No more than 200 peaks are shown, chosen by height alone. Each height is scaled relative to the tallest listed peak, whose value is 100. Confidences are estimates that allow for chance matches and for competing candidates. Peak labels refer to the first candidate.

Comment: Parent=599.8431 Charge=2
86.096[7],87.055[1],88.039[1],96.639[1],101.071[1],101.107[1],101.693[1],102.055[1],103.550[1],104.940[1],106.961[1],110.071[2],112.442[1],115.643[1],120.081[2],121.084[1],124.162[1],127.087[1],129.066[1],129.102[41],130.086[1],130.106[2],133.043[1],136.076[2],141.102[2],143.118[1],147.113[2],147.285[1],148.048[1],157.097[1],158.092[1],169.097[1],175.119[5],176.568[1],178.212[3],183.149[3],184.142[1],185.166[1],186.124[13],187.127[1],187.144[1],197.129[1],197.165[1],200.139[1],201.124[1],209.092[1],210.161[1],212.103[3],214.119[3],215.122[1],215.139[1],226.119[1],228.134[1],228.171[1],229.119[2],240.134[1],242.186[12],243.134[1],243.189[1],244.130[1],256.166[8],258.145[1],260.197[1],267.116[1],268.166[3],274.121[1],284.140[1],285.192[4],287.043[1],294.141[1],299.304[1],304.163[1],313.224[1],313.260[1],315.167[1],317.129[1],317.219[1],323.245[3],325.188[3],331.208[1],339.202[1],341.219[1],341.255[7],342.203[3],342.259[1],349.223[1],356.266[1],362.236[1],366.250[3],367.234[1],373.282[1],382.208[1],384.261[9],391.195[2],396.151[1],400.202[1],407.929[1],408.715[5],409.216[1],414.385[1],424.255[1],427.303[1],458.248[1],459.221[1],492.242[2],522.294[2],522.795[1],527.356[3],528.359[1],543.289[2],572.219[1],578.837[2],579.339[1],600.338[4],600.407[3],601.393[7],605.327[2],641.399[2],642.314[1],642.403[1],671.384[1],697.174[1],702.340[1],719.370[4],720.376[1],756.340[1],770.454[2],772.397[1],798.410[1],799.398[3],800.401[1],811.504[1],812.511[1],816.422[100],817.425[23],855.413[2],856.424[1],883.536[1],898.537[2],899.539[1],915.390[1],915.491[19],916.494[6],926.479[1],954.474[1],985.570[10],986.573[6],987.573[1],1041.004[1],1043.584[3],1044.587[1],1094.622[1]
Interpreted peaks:
  816.42 y7
  817.43 y7 iso1
  915.49 y8
  86.10 immonium L/I
  916.49 y8 iso1
  408.72 y7^2+
  175.12 y1
  719.37 y6
  1043.58 y9
  799.40 y7-NH3
  325.19 internal-PNL
  212.10 internal-PN
  522.29 y9^2+
  605.33 y5
  492.24 y4
  391.20 y3
  228.13 internal-NL
  798.41 y7-H2O
  409.22 y7^2+ iso1
  800.40 y7-NH3 iso1
  1044.59 y9 iso1
  228.17 internal-KV
  522.80 y9^2+ iso1
  102.06 immonium E
  458.25 y8^2+
  215.14 internal-LT
  200.14 internal-NL-CO
  702.34 y6-NH3
  642.31 internal-PNLTSE
  400.20 y7-NH3^2+
  720.38 y6 iso1
  304.16 y2
  424.26 internal-VPNL
  87.06 immonium N
  187.14 internal-LT-CO
  158.09 y1-NH3
  197.13 internal-VP
  101.11 immonium K
Peptide: [Acetyl]-IKVPNLTSER (secure, 99%)
Modified residues: acetylation on the N-terminus
Formula: C52H91N15O17
Error: -0.1 ppm
Share of listed intensity explained: 47%
Precursor neutral mass: 1197.672 Da
Order not shown by the fragments: none

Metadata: The biological source of the sample is Borreliella burgdorferi. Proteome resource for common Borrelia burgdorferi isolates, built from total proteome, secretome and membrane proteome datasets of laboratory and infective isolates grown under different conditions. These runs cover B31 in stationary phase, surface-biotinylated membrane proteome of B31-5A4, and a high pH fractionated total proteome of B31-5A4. Recorded for this sample: run type: fraction series; strain: B31-5A4; extract: total proteome, high pH reversed-phase fractionation; fraction: fraction 6.